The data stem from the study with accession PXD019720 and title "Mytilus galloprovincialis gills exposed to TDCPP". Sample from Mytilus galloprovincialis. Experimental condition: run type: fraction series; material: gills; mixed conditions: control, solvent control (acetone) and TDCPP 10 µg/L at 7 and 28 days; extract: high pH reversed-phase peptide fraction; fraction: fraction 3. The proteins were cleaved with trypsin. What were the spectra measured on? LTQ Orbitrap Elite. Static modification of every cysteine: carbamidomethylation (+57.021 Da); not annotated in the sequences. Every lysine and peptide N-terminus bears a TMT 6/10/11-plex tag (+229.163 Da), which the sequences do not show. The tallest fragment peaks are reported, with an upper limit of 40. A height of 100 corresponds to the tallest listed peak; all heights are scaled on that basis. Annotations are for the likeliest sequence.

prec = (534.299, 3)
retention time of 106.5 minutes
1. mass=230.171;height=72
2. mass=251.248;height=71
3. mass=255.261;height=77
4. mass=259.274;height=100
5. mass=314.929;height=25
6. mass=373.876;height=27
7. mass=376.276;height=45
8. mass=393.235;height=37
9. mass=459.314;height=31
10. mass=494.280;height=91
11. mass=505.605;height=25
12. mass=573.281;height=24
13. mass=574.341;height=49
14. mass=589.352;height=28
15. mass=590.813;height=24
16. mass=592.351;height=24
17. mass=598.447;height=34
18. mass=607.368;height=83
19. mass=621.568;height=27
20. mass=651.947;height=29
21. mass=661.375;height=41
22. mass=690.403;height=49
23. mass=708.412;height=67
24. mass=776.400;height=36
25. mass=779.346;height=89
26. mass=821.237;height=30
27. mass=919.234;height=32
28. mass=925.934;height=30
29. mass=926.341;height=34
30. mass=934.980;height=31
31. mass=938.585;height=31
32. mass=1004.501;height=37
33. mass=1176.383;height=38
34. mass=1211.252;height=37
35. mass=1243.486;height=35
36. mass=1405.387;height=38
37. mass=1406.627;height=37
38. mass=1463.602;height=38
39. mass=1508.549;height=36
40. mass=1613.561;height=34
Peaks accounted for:
| m/z | ion |
|---|---|
| 376.276 | y1 +K |
| 592.351 | y3 +DT |
| 393.235 | b1 +Y |
| 494.280 | b2 +T |
| 607.368 | b3 +I |
| 708.412 | b4 +T |
| 459.314 | y2-H2O |
| 574.341 | y3-H2O |
| 661.375 | y4-H2O |
| 776.400 | y5-H2O |
| 589.352 | b3-H2O |
| 690.403 | b4-H2O |
| 230.171 | cleaved tag |
Proposed sequence: YTITVDSDTK
Estimated probability: 99%
Modifications: only the fixed ones; Chemical formula: C65[13C]8H119N13[15N]2O24; Calculated monoisotopic mass: 1599.8761 Da; Backbone bonds with an ion: 6 of 9; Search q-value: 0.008; Protein match: Uncharacterized protein (MGAL_10B077548, A0A8B6G9E9); Precursor neutral mass: 1599.875 Da; Order taken from the database: V5-S7, D8-T9